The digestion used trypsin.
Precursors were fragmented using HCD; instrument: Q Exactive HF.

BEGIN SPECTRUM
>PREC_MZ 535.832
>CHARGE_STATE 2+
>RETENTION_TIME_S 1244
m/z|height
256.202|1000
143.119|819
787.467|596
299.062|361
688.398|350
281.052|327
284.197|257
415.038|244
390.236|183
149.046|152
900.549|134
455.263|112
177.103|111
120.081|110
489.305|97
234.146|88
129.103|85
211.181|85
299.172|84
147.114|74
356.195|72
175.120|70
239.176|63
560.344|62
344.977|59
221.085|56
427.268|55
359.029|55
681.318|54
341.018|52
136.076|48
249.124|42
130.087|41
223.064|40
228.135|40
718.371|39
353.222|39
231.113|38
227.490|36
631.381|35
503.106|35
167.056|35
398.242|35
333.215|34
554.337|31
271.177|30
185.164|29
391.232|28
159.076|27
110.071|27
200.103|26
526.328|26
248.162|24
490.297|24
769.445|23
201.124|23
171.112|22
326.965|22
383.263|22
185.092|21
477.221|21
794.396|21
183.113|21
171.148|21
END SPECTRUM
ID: [+57.0215]-LLVGAAVGVSK - 85%
Mods: carbamidomethylation on the N-terminus
Molecular formula: C48H87N13O14
Monoisotopic mass: 1069.6495 Da
Bond coverage: 10 of 10
Precursor neutral mass: 1069.649 Da
Order not shown by the fragments: none
Ions assigned: y1 (147.114), y2 (234.146), y3 (333.215), y4 (390.236), y5 (489.305), y6 (560.344), y7 (631.381), y8 (688.398), y9 (787.467), y10 (900.549), b1 (171.112), b2 (284.197), b3 (383.263), y1-H2O (129.103), y1-NH3 (130.087), y9-H2O (769.445), a1 (143.119), a2 (256.202), internal-GAA (200.103), internal-VGA (228.135), internal-VGAA (299.172)